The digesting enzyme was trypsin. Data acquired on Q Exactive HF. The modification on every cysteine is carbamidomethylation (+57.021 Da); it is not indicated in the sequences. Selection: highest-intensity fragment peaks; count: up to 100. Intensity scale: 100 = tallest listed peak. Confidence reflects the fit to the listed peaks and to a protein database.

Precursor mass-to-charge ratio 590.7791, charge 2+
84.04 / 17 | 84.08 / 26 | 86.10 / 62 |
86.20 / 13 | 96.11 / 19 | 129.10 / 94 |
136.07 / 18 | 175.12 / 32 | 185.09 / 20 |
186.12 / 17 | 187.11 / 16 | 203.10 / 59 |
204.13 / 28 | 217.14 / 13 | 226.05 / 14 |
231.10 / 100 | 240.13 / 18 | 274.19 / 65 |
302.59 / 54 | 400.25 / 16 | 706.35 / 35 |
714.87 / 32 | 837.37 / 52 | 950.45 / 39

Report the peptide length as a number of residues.
Peptide length = 10 residues.

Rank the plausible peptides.
TEIMETSDVR, probability 99%

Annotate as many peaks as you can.
immonium E-H2O at 84.04, immonium L/I at 86.10, y1 at 175.12, a2 at 203.10, b2 at 231.10, y2 at 274.19, y6 at 706.35, y7 at 837.37, y8 at 950.45

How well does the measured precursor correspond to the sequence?
The calculated m/z equals 590.7794; accordingly, the error equals -0.4 ppm.

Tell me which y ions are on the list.
y1, y2, y6, y7 and y8.